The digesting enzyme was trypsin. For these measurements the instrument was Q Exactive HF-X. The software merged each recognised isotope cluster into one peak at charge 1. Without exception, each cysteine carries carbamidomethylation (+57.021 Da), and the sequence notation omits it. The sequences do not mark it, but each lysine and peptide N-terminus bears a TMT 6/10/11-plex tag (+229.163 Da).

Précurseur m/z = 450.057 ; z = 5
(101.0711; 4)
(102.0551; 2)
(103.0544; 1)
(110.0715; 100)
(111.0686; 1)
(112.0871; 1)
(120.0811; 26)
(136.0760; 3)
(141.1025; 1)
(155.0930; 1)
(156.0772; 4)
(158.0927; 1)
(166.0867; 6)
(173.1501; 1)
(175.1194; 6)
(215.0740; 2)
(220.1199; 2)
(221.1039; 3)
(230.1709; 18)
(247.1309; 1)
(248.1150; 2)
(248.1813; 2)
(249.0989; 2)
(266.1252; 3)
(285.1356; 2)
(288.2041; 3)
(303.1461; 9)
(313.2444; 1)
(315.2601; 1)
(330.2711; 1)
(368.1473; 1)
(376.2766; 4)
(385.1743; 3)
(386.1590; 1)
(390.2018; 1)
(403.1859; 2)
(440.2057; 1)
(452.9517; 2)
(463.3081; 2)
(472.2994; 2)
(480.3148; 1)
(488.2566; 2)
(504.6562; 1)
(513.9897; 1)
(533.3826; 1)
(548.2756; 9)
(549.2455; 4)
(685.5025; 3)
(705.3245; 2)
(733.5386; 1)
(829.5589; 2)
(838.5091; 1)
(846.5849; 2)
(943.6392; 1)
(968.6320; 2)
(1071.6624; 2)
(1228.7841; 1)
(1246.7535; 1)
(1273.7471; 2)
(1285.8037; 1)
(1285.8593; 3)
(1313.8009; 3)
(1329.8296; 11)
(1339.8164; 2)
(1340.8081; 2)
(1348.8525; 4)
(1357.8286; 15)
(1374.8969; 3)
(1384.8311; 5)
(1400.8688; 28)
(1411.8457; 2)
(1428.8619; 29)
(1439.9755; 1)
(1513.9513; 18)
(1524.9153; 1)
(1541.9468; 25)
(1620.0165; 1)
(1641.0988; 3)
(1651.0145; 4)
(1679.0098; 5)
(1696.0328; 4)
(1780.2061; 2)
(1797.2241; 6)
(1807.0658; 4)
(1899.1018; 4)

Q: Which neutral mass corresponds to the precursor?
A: That works out to 2245.249 Da: (m/z − 1.00728) × 5.

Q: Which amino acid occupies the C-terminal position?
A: Phenylalanine (F)

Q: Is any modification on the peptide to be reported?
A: No modifications to list.

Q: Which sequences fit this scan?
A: LEKRPSSTALHQHHF - 99%

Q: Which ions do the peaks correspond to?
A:
imm H 110.0715
b9 1428.8619
a9 1400.8688
imm F 120.0811
b10 1541.9468
a10 1513.9513
tag ion 230.1709
b8 1357.8286
a8 1329.8296
y2 303.1461
y1 166.0867
b11 1679.0098
b12 1807.0658
imm Q 101.0711
a11 1651.0145
internal HQ 266.1252
b4-17 968.6320
y2-18 285.1356
internal HQH 403.1859
b2 472.2994
imm E 102.0551
b3 829.5589
b8-17 1340.8081
b9-17 1411.8457
b8-18 1339.8164
y5 705.3245
imm R-17 112.0871
b10-17 1524.9153
y3 440.2057
a1 315.2601